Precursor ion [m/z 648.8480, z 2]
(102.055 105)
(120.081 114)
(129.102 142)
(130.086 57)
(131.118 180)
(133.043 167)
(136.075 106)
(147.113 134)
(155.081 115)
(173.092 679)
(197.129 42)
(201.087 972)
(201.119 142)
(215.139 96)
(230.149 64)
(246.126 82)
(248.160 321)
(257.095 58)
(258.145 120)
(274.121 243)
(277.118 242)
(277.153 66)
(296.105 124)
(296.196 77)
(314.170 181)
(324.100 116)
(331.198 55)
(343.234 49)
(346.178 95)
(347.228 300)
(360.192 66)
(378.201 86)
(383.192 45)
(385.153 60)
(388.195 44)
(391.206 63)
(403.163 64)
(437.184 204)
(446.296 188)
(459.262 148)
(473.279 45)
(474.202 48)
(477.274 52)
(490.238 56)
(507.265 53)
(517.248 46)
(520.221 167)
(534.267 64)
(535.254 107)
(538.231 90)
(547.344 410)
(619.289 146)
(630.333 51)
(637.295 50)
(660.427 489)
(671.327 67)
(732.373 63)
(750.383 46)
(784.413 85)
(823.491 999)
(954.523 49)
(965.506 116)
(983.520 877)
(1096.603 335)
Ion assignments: 102.055 -> Imm-E, 129.102 -> y1-H2O, 130.086 -> y1-NH3, 133.043 -> Imm-C(cam), 136.075 -> Imm-Y, 147.113 -> y1, 173.092 -> a2, 197.129 -> internal LT-H2O, 201.087 -> b2, 215.139 -> internal LT, 230.149 -> y2-H2O, 246.126 -> internal LC[Carbamidomethyl]-CO, 248.160 -> y2, 274.121 -> internal LC[Carbamidomethyl], 277.153 -> internal YL, 296.105 -> internal C[Carbamidomethyl]Y-CO, 314.170 -> b3, 324.100 -> internal C[Carbamidomethyl]Y, 347.228 -> y3, 360.192 -> internal YLT-H2O, 378.201 -> internal YLT, 385.153 -> internal ELC[Carbamidomethyl]-H2O, 403.163 -> internal ELC[Carbamidomethyl], 437.184 -> internal LC[Carbamidomethyl]Y, 446.296 -> y4, 474.202 -> b4, 538.231 -> internal C[Carbamidomethyl]YLT, 547.344 -> y5, 660.427 -> y6, 823.491 -> y7, 965.506 -> y8-H2O, 983.520 -> y8, 1096.603 -> y9
Interpretation: AELC[Carbamidomethyl]YLTVVTK, 99%
Modified residues: carbamidomethylation on C4
Formula: C58H97N13O18S
Theoretical neutral mass: 1295.6795 Da
Error: +1.5 ppm
Backbone bonds with an ion: 9 of 10

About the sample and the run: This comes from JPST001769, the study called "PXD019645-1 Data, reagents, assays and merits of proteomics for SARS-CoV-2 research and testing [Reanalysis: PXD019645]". Cell line proteomes, likely fractionated for deep coverage and in part stable isotope labelled; LC-MS/MS on Orbitrap Fusion Lumos; reprocessed with MaxQuant. The protease used was trypsin. Spectra from Orbitrap Fusion Lumos.